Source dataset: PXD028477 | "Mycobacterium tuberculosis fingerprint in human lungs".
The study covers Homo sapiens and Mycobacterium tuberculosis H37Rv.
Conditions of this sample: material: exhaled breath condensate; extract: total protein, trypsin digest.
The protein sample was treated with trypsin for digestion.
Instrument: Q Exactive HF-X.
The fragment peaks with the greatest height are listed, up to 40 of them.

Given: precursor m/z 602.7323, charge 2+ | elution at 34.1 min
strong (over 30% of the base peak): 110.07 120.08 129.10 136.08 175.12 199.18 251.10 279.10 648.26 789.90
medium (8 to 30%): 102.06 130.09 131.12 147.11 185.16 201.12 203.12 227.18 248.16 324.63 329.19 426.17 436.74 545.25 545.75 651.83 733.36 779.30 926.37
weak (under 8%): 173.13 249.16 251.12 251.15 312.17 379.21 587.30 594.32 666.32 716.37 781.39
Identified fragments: y1 at 175.12 | y3 at 329.19 | y5 at 648.26 | y5^2+ at 324.63 | y6 at 779.30 | y7 at 926.37 | b2 at 279.10 | b3 at 426.17 | y3-NH3 at 312.17 | a2 at 251.10 | immonium F at 120.08 | immonium Y at 136.08
Peptide matches:
1. DYFMPC[Cysteinyl]PGR 0.90
Elemental formula: C51H73N13O15S3; Monoisotopic mass: 1203.4511 Da; Precursor error: -0.9 ppm; Bond coverage: 5 of 8; Protein's organism: Homo sapiens; Order not fixed by the main ion series: D1-Y2, P5-C6, P7-G8